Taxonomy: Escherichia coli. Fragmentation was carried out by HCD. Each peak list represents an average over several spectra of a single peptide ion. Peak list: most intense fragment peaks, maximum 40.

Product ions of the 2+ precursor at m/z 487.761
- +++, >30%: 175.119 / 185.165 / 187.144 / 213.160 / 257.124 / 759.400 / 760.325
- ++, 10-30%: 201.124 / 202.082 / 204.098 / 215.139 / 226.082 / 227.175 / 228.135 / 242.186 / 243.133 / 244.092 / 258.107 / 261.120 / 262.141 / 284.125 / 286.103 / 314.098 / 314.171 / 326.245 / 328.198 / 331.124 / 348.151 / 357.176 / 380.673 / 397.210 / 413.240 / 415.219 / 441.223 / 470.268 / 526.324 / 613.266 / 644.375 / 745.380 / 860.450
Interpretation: VLIEATSNQ
Posterior probability: 99%
Modifications: none
Calculated mass: 973.5080 Da
Protein match: D-tagatose-1,6-bisphosphate aldolase subunit GatZ (gatZ, P0C8J8)
Position in protein: 41-49
Protein's organism: Escherichia coli
Explained peaks: 261.120 y2; 348.151 y3; 213.160 b2; 326.245 b3; 526.324 b5; 244.092 y2-NH3; 331.124 y3-NH3; 185.165 a2; 314.171 IEA internal; 415.219 IEAT internal